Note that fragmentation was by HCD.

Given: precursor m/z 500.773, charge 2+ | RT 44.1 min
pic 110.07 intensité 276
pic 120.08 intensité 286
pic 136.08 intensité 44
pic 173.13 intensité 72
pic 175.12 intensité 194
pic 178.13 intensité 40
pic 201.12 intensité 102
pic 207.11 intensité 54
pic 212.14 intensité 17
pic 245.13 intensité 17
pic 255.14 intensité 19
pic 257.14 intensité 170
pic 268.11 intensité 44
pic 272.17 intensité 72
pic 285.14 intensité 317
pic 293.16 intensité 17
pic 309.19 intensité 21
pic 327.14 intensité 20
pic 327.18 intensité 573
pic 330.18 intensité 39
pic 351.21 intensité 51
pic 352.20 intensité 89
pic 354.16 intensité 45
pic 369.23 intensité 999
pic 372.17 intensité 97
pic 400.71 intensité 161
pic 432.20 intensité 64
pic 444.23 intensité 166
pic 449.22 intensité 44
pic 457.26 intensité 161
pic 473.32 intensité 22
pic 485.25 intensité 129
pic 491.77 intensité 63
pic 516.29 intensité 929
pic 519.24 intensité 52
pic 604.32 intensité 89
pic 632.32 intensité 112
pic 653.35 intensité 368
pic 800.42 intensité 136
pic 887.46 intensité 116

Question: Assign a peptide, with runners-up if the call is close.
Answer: LSFHFPPR (confidence 99%)

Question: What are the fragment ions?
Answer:
immonium H: 110.07
immonium F: 120.08
a2: 173.13
y1: 175.12
b2: 201.12
FP internal: 245.13
y2-NH3: 255.14
FH-CO internal: 257.14
y2: 272.17
FH internal: 285.14
y5++: 327.18
b3-H2O: 330.18
y3-H2O: 351.21
y3-NH3: 352.20
SFH-H2O internal: 354.16
y3: 369.23
SFH internal: 372.17
y6++: 400.71
FHF internal: 432.20
y7++: 444.23
a4: 457.26
b4: 485.25
precursor-H2O++: 491.77
y4: 516.29
SFHF internal: 519.24
a5: 604.32
b5: 632.32
y5: 653.35
y6: 800.42
y7: 887.46

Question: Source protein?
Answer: TLD domain-containing protein 2 (TLDC2, A0PJX2), residues 64 to 71.

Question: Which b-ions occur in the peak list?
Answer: b2, b4 and b5.

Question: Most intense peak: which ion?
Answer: m/z 369.23 is due to y3, that is, the last 3 residues (PPR), charge 1+.